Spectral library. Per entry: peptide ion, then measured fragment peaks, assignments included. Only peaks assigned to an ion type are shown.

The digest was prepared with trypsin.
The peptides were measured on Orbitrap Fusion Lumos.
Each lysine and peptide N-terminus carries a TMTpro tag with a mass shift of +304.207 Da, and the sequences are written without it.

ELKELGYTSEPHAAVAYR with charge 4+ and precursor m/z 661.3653
110.071	87	H immonium
136.075	189	Y immonium
175.119	96	y1
207.123	129	PH-CO internal
209.103	43	HA internal
235.119	292	PH internal
242.150	25	AAV internal
305.214	57	intact tag
321.155	54	y2-NH3
338.182	38	y2
377.192	37	PHAA internal
394.213	440	y7++
409.218	123	y3
434.257	114	b1
442.739	445	y8++
490.324	171	b3++
498.256	45	y9-H2O++
508.286	153	y4
547.341	76	b2
554.845	445	b4++
562.349	71	KE internal
579.323	484	y5
611.388	342	b5++
639.898	748	b6++
650.361	999	y6
721.429	317	b7++
762.949	71	b8-H2O++
771.953	178	b8++
787.419	354	y7
806.463	208	b9-H2O++
815.470	148	b9++
870.984	153	b10-H2O++
879.990	490	b10++
884.471	727	y8
928.514	31	b11++
995.505	31	y9-H2O
1013.513	73	y9
1082.535	29	y10-H2O
1100.545	141	y10
1183.577	25	y11-H2O
1201.594	119	y11
1364.661	32	y12
1421.680	99	y13
1534.768	37	y14
1535.765	53	y14 M+1
Match confidence: secure

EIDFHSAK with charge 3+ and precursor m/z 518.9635
110.071	551	H immonium
120.080	104	F immonium
225.098	48	HS internal
257.139	46	FH-CO internal
285.134	156	FH internal
305.214	49	intact tag
354.155	17	FHS-H2O internal
364.722	108	y4-H2O++
372.166	30	FHS internal
373.727	145	y4++
406.262	30	a1
434.256	191	b1
438.255	60	y5-H2O++
447.261	30	y5++
451.319	224	y1
473.750	78	b5++
508.261	58	b6-H2O++
512.959	53	prec-H2O+++
517.266	42	b6++
522.356	320	y2
547.340	80	b2
591.377	46	y3-H2O
609.388	659	y3
662.366	999	b3
728.435	16	y4-H2O
746.447	64	y4
781.439	163	a4
809.435	495	b4
893.513	12	y5
918.504	11	a5
946.497	18	b5
1008.543	13	y6
Match confidence: secure

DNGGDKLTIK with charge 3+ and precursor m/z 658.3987
305.214	296	intact tag
420.241	392	b1
451.320	999	y1
534.285	114	b2
564.404	644	y2
598.332	166	b6++
605.922	295	y5++
654.873	177	b7++
665.451	365	y3
705.395	160	b8++
705.900	178	b8++ M+1
763.352	378	b5
777.477	186	y9++
778.541	133	y4
Match confidence: secure

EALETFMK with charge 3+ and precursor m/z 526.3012
120.080	489	F immonium
221.128	149	TF-CO internal
249.122	48	TF internal
305.214	64	intact tag
406.262	36	a1
434.256	272	b1
451.319	999	y1
477.297	60	a2
487.283	24	b2-H2O
505.293	827	b2
582.359	874	y2
590.382	101	a3
600.366	11	b3-H2O
618.377	695	b3
719.421	71	a4
729.427	175	y3
747.419	559	b4
820.474	32	a5
830.457	408	b5-H2O
848.466	243	b5
941.504	12	y5-H2O
967.543	20	a6
977.516	16	b6-H2O
995.537	15	b6
Match confidence: secure